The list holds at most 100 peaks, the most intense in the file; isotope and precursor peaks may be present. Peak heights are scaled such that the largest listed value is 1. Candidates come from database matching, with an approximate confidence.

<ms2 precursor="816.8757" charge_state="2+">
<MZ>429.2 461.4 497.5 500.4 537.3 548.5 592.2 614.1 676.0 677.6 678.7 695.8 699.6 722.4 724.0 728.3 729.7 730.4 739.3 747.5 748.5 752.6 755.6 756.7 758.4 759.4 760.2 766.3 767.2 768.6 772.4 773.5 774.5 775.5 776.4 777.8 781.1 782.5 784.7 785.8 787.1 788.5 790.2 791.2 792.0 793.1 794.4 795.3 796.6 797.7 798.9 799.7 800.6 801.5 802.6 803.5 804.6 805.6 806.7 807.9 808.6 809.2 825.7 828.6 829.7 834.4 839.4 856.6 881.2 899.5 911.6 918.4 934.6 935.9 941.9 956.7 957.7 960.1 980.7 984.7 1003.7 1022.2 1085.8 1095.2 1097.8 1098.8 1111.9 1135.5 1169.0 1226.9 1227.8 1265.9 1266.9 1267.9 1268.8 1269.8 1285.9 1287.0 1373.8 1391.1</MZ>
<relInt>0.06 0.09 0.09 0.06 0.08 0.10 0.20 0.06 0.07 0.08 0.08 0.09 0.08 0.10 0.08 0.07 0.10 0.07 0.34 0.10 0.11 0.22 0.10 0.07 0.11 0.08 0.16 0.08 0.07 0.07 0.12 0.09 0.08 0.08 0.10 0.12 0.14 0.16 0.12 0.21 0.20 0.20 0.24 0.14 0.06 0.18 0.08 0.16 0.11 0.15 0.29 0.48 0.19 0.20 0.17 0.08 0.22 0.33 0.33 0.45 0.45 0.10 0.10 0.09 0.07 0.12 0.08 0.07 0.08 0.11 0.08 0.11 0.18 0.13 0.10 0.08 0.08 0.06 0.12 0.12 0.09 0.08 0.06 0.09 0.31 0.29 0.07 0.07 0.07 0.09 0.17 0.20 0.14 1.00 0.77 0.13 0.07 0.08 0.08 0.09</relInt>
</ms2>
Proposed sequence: GVSYEYQEESLSNK (secure, 99%)
Modified residues: none | Chemical formula: C70H105N17O28 | Calculated monoisotopic mass: 1631.7315 Da | Precursor error: +3.3 ppm | Matched intensity: 27% | Backbone bonds with an ion: 8 of 13 | Source protein: glutathione transferase (SELMODRAFT_270550, D8R5F1) | Position in protein: 28-41 | Organism: Selaginella moellendorffii | Precursor neutral mass: 1631.737 Da
Fragment ions:
ion	m/z
y4+	461.4
y5+	548.5
y6+	677.6
y8+	934.6
y9+	1097.8
y10+	1226.9
y10++	614.1
y12++	739.3
b6+	699.6
b8+	956.7
b9+	1085.8
b11+	1285.9
b11-H2O+	1267.9
y13++ or y7-H2O+	788.5
prec-H2O++	807.9
b11-H2O+ iso1	1268.8

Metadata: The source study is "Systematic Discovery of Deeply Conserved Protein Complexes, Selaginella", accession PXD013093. Source organism: Selaginella moellendorffii. Recorded for this sample: run type: fraction series; material: green tissue; extract: native protein extract, size exclusion chromatography; fraction: SEC fraction 23. Enzyme: trypsin. Instrument | Orbitrap Fusion Lumos. Fragment masses are of low resolution, good to about 0.5 m/z.